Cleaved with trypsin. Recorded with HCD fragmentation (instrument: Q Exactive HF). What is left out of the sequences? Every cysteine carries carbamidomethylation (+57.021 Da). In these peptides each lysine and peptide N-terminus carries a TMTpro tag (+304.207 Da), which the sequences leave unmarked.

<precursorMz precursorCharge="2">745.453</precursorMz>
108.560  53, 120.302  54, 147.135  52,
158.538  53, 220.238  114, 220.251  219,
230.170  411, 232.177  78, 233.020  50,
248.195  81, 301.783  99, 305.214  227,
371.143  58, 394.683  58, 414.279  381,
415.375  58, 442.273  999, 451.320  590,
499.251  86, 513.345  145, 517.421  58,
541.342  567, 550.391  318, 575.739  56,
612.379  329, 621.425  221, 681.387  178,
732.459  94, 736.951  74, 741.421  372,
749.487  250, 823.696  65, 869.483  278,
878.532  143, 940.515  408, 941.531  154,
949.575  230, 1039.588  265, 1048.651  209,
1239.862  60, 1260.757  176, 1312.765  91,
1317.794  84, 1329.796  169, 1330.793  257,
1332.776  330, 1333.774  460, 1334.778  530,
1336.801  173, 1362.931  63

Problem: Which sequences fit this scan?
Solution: HVAEQAVK
Confidence in the match: 0.99
Not ruled out: none close

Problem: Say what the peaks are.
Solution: [(451.320, "y1"), (550.391, "y2"), (621.425, "y3"), (749.487, "y4"), (878.532, "y5"), (949.575, "y6"), (442.273, "b1"), (541.342, "b2"), (612.379, "b3"), (741.421, "b4"), (869.483, "b5"), (940.515, "b6"), (1039.588, "b7"), (732.459, "y4-NH3"), (414.279, "a1"), (513.345, "a2"), (736.951, "p-NH3^2+"), (305.214, "cleaved tag")]